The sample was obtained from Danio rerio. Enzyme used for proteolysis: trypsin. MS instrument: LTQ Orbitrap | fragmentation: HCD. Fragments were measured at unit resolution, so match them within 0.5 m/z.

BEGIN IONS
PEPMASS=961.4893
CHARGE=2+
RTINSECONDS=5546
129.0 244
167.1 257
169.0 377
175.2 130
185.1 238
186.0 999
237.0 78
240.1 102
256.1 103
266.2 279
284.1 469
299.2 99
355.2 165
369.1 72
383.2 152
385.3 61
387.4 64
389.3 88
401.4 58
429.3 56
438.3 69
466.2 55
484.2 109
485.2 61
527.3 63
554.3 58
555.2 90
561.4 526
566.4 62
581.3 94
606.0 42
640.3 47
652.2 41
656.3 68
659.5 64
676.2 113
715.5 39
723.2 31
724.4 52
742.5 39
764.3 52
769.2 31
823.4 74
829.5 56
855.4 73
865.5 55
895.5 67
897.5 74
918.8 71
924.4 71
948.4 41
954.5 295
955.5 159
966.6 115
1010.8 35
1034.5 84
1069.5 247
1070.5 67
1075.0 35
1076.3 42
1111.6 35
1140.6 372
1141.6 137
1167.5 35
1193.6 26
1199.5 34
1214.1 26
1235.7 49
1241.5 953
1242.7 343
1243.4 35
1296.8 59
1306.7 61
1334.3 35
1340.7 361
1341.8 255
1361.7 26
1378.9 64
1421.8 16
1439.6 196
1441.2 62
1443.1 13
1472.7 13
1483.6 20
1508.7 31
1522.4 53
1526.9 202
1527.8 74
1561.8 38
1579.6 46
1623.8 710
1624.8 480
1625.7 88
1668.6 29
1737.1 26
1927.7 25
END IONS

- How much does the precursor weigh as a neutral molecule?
  1920.964 Da, calculated as (m/z − 1.00728) × 2.

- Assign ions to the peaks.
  {"169.0": "b2-NH3", "175.2": "y1", "186.0": "b2", "299.2": "b3", "389.3": "y3", "466.2": "b5-NH3", "554.3": "a6", "561.4": "y5", "676.2": "y6", "823.4": "y7", "954.5": "y8", "955.5": "y8 M+1", "1069.5": "y9", "1070.5": "y9 M+1", "1140.6": "y10", "1141.6": "y10 M+1", "1241.5": "y11", "1242.7": "y11 M+1", "1340.7": "y12", "1341.8": "y12 M+1", "1361.7": "b13", "1421.8": "y13-H2O", "1439.6": "y13", "1508.7": "y14-H2O", "1526.9": "y14", "1527.8": "y14 M+1", "1623.8": "y15", "1624.8": "y15 M+1", "1737.1": "y16"}

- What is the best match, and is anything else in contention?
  {"GQIPSVVTADMFDTALTR": 0.99}

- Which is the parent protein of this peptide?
  Glia-derived nexin isoform X1 (serpine2, A0AC58HAD0), residues 163 to 180.

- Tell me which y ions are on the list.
  y1, y3, y5, y6, y7, y8, y9, y10, y11, y12, y13, y14, y15 and y16.